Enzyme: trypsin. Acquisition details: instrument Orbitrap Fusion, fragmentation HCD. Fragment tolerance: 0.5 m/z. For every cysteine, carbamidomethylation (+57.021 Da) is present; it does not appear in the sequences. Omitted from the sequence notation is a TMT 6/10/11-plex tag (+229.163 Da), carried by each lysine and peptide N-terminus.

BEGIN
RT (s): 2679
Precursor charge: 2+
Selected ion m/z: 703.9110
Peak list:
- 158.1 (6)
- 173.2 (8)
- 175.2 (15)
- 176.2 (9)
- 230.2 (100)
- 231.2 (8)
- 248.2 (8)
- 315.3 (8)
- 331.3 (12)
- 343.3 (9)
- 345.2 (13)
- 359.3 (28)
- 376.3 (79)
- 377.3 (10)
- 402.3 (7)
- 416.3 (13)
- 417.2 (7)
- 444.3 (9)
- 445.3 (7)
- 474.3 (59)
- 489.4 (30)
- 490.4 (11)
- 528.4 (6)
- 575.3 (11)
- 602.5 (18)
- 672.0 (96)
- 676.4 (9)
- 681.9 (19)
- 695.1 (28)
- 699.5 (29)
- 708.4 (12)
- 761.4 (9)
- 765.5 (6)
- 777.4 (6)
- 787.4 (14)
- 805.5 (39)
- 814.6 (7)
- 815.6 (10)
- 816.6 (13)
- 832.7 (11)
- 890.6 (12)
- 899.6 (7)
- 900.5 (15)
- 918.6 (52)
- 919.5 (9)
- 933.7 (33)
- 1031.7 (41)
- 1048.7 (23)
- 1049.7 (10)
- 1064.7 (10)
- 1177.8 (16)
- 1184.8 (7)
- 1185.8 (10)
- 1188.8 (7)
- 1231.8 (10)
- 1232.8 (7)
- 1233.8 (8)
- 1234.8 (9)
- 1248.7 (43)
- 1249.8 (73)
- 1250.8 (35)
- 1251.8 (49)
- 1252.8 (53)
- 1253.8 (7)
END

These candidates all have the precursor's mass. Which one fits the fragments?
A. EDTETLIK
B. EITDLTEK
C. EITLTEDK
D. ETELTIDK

A

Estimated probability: 95%
Fragment matches: 376.3 is y1, 474.3 is b2, 918.6 is b6, 1031.7 is b7, 805.5 is b5, 933.7 is y6, 489.4 is y2, 695.1 is precursor-H2O++, 359.3 is b1, 1048.7 is y7, 602.5 is y3, 900.5 is b6-H2O, 787.4 is b5-H2O, 331.3 is a1, 890.6 is a6, 490.4 is y2 isotope, 575.3 is b3, 832.7 is y5, 1049.7 is y7 isotope, 377.3 is y1 isotope, 815.6 is y5-NH3, 919.5 is b6 isotope, 676.4 is a4, 343.3 is y4-H2O++, 814.6 is y5-H2O, 777.4 is a5